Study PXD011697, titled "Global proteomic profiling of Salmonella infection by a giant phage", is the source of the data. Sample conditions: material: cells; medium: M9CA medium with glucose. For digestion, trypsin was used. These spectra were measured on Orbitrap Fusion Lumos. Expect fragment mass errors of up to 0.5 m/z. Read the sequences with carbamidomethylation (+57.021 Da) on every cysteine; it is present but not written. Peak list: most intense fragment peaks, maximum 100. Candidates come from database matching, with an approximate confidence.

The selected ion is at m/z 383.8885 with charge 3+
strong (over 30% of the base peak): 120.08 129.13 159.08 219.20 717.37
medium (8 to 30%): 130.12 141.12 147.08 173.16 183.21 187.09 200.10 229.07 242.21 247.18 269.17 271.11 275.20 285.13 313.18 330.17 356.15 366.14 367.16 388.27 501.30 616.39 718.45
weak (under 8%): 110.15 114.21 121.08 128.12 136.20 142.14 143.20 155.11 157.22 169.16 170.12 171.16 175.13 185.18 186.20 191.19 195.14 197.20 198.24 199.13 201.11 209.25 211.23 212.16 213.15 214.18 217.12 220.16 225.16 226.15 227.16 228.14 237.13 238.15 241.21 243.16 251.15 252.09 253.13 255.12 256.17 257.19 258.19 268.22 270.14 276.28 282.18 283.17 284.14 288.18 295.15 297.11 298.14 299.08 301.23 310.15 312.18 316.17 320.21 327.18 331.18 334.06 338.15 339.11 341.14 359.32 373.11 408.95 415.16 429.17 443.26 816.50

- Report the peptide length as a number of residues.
  Residues: 10.

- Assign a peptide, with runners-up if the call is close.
  DAFVTDLLKK
P(correct): 0.99

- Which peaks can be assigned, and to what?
  immonium F (120.08); a2 (159.08); y6 (717.37); y1-H2O (129.13); y2 (275.20); b2 (187.09); y5 (616.39); y4 (501.30); y1 (147.08); y3 (388.27); y6 isotope (718.45); y7 (816.50); b3 (334.06); b4-H2O (415.16)

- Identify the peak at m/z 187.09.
  What appears at m/z 187.09 is b2, namely the first 2 residues (DA), charge 1+.

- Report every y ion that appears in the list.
  y1, y2, y3, y4, y5, y6 and y7.